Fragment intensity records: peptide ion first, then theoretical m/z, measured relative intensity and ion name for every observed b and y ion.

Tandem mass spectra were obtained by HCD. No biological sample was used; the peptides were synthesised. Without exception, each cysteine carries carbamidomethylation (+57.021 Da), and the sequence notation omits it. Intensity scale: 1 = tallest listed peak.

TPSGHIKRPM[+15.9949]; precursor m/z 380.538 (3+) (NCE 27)
(199.108,0.089) [b2],(263.106,0.051) [y2],(330.697,0.063) [y5 2+],(399.226,0.114) [y6 2+],(419.207,0.063) [y3],(427.737,0.114) [y7 2+],
(439.254,0.316) [b8 2+],(471.253,0.962) [y8 2+],(487.780,0.380) [b9 2+],(519.779,1.000) [y9 2+],(547.302,0.203) [y4],(660.386,0.127) [y5],
(941.499,0.038) [y8]

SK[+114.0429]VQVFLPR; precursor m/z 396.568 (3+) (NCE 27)
(136.589,0.020) [y2 2+],(175.119,0.130) [y1],(193.132,0.010) [y3 2+],(266.666,0.040) [y4 2+],(272.172,0.540) [y2],(279.156,0.050) [b4 2+],
(330.177,0.150) [b2],(385.256,0.470) [y3],(429.246,0.170) [b3],(532.324,1.000) [y4],(557.304,0.280) [b4],(631.393,0.320) [y5],
(656.373,0.190) [b5],(759.451,0.050) [y6],(803.441,0.040) [b6],(858.520,0.020) [y7]

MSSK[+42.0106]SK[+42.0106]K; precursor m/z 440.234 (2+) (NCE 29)
(147.113,0.200) [y1],(219.080,0.160) [b2],(317.218,0.170) [y2],(331.198,0.070) [y5 2+],(374.714,0.100) [y6 2+],(404.250,0.350) [y3],
(574.356,0.190) [y4],(661.388,0.660) [y5],(748.420,1.000) [y6]